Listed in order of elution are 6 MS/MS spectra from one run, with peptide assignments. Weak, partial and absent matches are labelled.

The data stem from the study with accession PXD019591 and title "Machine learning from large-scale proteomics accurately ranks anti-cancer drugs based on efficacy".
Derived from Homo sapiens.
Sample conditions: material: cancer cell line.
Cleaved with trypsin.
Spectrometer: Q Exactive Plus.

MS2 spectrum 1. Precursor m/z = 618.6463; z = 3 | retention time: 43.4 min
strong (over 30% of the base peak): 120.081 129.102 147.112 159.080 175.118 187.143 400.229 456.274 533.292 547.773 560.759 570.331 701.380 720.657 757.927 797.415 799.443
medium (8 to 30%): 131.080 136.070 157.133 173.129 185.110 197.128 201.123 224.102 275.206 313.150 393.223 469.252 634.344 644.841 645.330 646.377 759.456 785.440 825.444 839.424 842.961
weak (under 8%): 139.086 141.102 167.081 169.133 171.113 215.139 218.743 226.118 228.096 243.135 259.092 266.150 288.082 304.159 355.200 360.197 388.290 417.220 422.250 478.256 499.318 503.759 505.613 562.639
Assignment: AST(ph)LLRDEELEEIKK
Estimated confidence: 0.95
Runners-up: AS(ph)TLLRDEELEEIKK - 0.05
The doubt is over which residue is modified.
Monoisotopic mass: 1852.9183 Da; Explained intensity: 31%; From protein: Calcineurin B homologous protein 1 (CHP1, Q99653)
Ion assignments (top candidate): 129.102 y1-H2O; 131.080 a2; 147.112 y1; 275.206 y2; 355.200 b4-H3PO4; 388.290 y3; 499.318 y4-H2O; 505.613 y12 3+; 644.841 y10 2+; 646.377 y5; 701.380 y11 2+; 757.927 y12 2+; 759.456 y6; 799.443 y13-H3PO4 2+; 839.424 y13-H2O 2+; 842.961 y14-H3PO4 2+

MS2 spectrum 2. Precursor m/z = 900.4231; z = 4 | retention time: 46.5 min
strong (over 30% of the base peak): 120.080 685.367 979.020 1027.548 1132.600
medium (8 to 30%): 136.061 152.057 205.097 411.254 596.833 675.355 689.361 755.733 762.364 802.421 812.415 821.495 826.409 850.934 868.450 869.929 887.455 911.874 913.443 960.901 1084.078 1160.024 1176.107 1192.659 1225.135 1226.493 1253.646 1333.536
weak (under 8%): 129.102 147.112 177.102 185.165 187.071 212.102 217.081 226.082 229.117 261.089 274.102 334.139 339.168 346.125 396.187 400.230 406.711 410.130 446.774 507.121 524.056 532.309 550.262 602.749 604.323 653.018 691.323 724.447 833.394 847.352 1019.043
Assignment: QNS(ph)DPTSEGPGPSPNPPAWVRPDNEAPPKVPQR
Estimated confidence: 0.70
Runners-up: QNSDPTS(ph)EGPGPSPNPPAWVRPDNEAPPKVPQR - 0.10; QNSDPT(ph)SEGPGPSPNPPAWVRPDNEAPPKVPQR - 0.05
The doubt is over which residue is modified.
From protein: Misshapen-like kinase 1 (MINK1, Q8N4C8)
Ion assignments (top candidate): 212.102 internal GPG; 226.082 b2-NH3; 274.102 internal SEG; 339.168 internal PGPS; 396.187 internal PSPN; 400.230 y3; 411.254 y7 2+; 446.774 y8 2+; 507.121 b4-H2O; 550.262 internal PGPSPN; 653.018 y17 3+; 685.367 y18 3+; 724.447 y6; 755.733 y20 3+; 821.495 y7; 868.450 y24 3+; 887.455 y25 3+; 979.020 y17 2+; 1019.043 y18-NH3 2+; 1027.548 y18 2+; 1225.135 y22 2+; 1253.646 y23 2+

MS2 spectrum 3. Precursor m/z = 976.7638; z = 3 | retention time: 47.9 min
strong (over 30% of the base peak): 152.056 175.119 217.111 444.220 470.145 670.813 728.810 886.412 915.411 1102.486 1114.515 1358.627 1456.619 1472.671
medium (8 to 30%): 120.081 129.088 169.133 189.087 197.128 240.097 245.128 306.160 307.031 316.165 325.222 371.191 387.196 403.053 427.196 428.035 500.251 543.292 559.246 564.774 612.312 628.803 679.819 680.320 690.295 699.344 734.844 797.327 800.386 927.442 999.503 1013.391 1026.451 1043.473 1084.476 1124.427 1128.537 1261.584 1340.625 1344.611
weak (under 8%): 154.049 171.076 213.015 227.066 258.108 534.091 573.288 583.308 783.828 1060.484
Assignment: SEPVKEESSELEQPFAQDTSS(ph)VGPDR
Estimated confidence: 0.60
Runners-up: SEPVKEESSELEQPFAQDTS(ph)SVGPDR - 0.40
The doubt is over which residue is modified.
Ion assignments (top candidate): 120.081 imm F; 169.133 internal PV-CO; 175.119 y1; 189.087 a2; 197.128 internal PV; 240.097 internal EQ-H2O; 245.128 internal PF; 258.108 internal EQ; 316.165 internal PFA; 325.222 internal PVK; 371.191 internal LEQ; 387.196 y3; 427.196 y4-NH3; 444.220 y4; 543.292 y5; 559.246 internal PFAQD; 583.308 internal PVKEE; 612.312 y6-H3PO4; 679.819 y13-H3PO4 2+; 680.320 y13-H3PO4 2+ 13C; 699.344 y7-H3PO4; 728.810 y13 2+; 783.828 y14-H2O 2+; 797.327 y7; 800.386 y8-H3PO4; 886.412 b8; 915.411 y9-H3PO4; 1013.391 y9; 1043.473 y10-H3PO4; 1084.476 b10-H2O; 1102.486 b10; 1114.515 y11-H3PO4; 1124.427 y10-NH3; 1261.584 y12-H3PO4; 1344.611 b12; 1358.627 y13-H3PO4; 1456.619 y13; 1472.671 b13

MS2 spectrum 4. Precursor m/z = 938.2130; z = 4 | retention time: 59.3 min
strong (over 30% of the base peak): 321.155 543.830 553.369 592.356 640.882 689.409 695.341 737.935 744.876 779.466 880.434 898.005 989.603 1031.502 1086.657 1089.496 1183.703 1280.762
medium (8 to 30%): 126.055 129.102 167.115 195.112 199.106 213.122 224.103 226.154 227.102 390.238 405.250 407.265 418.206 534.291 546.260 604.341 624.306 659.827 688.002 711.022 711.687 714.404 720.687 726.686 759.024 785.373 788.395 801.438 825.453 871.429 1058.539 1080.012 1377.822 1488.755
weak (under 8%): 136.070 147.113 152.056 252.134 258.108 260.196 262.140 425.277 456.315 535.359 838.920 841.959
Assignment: KPSKYPLC(cam)SADAAVSTT(ph)PPGS(ph)PPPPPPLPEPPVLK
Estimated confidence: 0.95
Monoisotopic mass: 3748.8229 Da; Explained intensity: 77%; From protein: Death-inducer obliterator 1 (DIDO1, Q9BTC0)
Ion assignments: 129.102 y1-H2O; 147.113 y1; 167.115 internal PP-CO; 195.112 internal PP; 199.106 internal PE-CO; 226.154 b2; 227.102 internal PE; 252.134 internal PPG; 258.108 internal ADA; 260.196 y2; 390.238 y7 2+; 405.250 internal PPPL; 407.265 internal PPVL; 456.315 y4; 534.291 internal PPLPE; 543.830 y10 2+; 553.369 y5; 592.356 y11 2+; 604.341 b5; 624.306 b11 2+; 640.882 y12 2+; 659.827 b12 2+; 689.409 y13 2+; 695.341 b13 2+; 737.935 y14 2+; 744.876 b14 2+; 779.466 y7; 788.395 b15 2+; 838.920 b16 2+; 880.434 b17-H3PO4 2+; 898.005 y18-H3PO4 2+; 989.603 y9; 1086.657 y10; 1089.496 b21-H3PO4 2+; 1183.703 y11; 1280.762 y12; 1377.822 y13; 1488.755 b14

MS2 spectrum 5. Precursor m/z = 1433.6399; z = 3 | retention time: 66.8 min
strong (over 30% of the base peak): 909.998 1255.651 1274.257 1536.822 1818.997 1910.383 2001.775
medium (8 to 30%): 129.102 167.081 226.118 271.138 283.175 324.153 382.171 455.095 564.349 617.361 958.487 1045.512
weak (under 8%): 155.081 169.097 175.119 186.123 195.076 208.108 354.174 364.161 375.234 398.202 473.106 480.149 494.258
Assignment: SS(ph)PQPPEGLTEMEEEEEEEQDPGKPALPLSPEDLESLR
Estimated confidence: 0.50
Runners-up: S(ph)SPQPPEGLTEMEEEEEEEQDPGKPALPLSPEDLESLR - 0.10
The doubt is over which residue is modified.
Ion assignments (top candidate): 155.081 internal PG; 169.097 internal PA; 175.119 y1; 186.123 internal GK; 226.118 internal PQ; 283.175 internal PGK; 324.153 internal PPE; 375.234 y3; 382.171 b4-H3PO4; 398.202 internal DPGK; 480.149 b4; 494.258 internal PPEGL; 564.349 internal PGKPAL; 617.361 y5; 909.998 y17 2+; 958.487 y8; 1045.512 y9; 1255.651 y11; 1536.822 y14; 1818.997 y17; 1910.383 y34 2+

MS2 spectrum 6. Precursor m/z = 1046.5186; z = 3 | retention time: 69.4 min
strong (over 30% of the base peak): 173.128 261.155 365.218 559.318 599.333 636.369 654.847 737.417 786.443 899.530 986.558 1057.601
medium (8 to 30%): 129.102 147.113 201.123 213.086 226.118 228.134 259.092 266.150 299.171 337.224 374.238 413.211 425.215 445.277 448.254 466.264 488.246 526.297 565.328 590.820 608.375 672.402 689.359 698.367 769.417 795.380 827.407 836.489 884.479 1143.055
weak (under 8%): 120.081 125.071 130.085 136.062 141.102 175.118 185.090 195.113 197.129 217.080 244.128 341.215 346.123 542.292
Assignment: TVPPAVTGITFLSGGQS(ph)EEEASINLNAINK
Estimated confidence: 0.40
Runners-up: TVPPAVTGITFLS(ph)GGQSEEEASINLNAINK - 0.25; TVPPAVTGIT(ph)FLSGGQSEEEASINLNAINK - 0.15
The doubt is over which residue is modified.
From protein: Fructose-bisphosphate aldolase A (ALDOA, P04075)
Ion assignments (top candidate): 120.081 imm F; 129.102 y1-H2O; 130.085 y1-NH3; 147.113 y1; 173.128 a2; 195.113 internal PP; 197.129 internal VP; 201.123 b2; 228.134 internal IN; 244.128 y2-NH3; 259.092 internal EE; 261.155 y2; 266.150 internal PPA; 299.171 internal LNA; 341.215 internal INL; 365.218 internal VPPA; 374.238 y3; 413.211 internal NLNA; 445.277 y4; 448.254 b5-H2O; 466.264 b5; 542.292 y5-NH3; 559.318 y5; 565.328 b6; 672.402 y6; 769.417 y7-NH3; 786.443 y7; 836.489 b9; 899.530 y8; 986.558 y9; 1057.601 y10